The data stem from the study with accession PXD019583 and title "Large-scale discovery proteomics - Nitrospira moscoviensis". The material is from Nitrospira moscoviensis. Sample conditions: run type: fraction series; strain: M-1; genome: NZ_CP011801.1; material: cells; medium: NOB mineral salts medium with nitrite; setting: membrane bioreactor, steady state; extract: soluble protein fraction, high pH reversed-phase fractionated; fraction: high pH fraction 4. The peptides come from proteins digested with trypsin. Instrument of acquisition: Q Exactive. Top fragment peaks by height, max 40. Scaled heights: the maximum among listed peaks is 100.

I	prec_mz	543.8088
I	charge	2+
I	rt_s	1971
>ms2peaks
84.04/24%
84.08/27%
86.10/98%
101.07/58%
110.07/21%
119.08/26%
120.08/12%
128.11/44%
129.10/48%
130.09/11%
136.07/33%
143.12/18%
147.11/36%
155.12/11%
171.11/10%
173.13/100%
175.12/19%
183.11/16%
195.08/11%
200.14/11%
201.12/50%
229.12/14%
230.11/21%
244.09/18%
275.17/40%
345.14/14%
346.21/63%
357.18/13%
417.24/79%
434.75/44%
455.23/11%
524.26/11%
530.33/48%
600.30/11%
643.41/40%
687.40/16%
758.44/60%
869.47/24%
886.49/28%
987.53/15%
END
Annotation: imm Q-NH3 = 84.04 | imm K-NH3 = 84.08 | imm L/I = 86.10 | imm Q = 101.07 | y1-H2O = 129.10 | y1-NH3 = 130.09 | y1 = 147.11 | a2 = 173.13 | b2-H2O = 183.11 | y2-H2O = 200.14 | b2 = 201.12 | int DL = 229.12 | int TQ = 230.11 | int QD = 244.09 | y3 = 275.17 | int TQD = 345.14 | y4 = 346.21 | int QDL = 357.18 | y5 = 417.24 | y9-H2O^2 = 434.75 | y6 = 530.33 | y7 = 643.41 | y8 = 758.44 | b9 = 869.47 | y9 = 886.49
Peptide call: VTQDLLAAGAK
Confidence: secure
Mods: none; Molecular formula: C47H83N13O16; Protein match: DUF5667 domain-containing protein (NITMOv2_1023, A0A0K2G948); Residues the ladder does not order: V1-T2